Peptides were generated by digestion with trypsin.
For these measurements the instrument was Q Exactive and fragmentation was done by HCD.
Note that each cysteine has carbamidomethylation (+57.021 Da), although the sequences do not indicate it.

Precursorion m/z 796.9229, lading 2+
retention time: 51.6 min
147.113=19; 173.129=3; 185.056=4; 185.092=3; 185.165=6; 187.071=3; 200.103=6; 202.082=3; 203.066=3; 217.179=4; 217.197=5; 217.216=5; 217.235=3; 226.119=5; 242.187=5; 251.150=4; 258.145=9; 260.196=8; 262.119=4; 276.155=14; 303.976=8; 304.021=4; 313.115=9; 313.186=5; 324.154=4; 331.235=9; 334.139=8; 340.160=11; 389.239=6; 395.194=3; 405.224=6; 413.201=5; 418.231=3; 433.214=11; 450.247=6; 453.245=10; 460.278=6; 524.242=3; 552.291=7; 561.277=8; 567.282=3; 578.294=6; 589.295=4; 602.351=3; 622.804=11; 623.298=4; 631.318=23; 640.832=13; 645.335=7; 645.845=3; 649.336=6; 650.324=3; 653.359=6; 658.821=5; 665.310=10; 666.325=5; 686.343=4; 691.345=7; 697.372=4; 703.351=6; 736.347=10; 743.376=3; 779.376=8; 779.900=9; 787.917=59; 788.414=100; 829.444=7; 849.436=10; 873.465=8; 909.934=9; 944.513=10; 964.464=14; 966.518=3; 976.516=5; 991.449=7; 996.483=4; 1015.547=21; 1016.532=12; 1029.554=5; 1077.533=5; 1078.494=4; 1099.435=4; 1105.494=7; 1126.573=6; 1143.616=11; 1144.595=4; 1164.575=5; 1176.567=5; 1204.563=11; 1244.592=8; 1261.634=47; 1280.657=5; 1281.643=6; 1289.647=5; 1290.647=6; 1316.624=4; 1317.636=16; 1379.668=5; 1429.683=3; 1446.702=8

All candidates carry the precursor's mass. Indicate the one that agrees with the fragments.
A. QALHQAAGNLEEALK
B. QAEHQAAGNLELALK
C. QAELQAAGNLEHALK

A fits best. Ion types: b and y; matched: 17 for A, 7 for B and 5 for C.

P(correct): 0.99
Marked peaks:
788.414 precursor-NH3++
787.917 precursor-H2O++
1015.547 y10+
147.113 y1+
640.832 y12++
1143.616 y11+
433.214 b4-NH3+
622.804 b12-H2O++
944.513 y9+
331.235 y3+
561.277 b5-NH3+
873.465 y8+
1244.592 b12-H2O+
260.196 y2+
450.247 b4+
578.294 b5+
1126.573 y11-NH3+
200.103 b2+
460.278 y4+
703.351 b7-NH3+
649.336 b6+
1280.657 y12+
313.186 b3+
242.187 y2-H2O+
658.821 b13-NH3++
1316.624 b13-NH3+
697.372 y13++
251.150 internal-LH
623.298 b12-NH3++
1429.683 b14-NH3+
567.282 b11++